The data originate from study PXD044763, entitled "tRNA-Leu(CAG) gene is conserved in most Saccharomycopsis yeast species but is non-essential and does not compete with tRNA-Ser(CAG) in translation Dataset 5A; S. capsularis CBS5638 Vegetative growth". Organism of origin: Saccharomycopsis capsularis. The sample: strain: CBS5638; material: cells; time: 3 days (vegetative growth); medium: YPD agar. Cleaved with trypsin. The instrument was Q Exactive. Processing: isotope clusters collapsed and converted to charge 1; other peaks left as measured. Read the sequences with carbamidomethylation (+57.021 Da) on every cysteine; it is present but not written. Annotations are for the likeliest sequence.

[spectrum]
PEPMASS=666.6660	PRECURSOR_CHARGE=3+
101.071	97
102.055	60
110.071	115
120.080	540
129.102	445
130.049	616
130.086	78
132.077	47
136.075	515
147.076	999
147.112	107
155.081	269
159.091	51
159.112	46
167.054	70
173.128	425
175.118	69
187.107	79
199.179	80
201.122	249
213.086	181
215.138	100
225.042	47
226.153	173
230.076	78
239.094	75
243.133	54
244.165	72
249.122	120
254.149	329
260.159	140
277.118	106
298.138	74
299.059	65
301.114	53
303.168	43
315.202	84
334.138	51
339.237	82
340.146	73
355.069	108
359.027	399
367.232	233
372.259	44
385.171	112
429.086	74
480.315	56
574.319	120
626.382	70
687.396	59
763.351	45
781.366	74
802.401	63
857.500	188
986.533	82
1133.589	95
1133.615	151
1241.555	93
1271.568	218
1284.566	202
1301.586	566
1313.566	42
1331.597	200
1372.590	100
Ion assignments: 147.076 y1, 260.159 y2, 626.382 y6, 781.366 b7, 1372.590 b12, 130.049 y1-NH3, 243.133 y2-NH3, 763.351 b7-H2O, 254.149 internal PGV, 301.114 internal ADN, 367.232 internal PGVL, 480.315 internal PGVLI, 101.071 Q immonium, 102.055 E immonium, 120.080 F immonium, 136.075 Y immonium
Leading candidate: KSETFSTYADNQPGVLIQ, 60%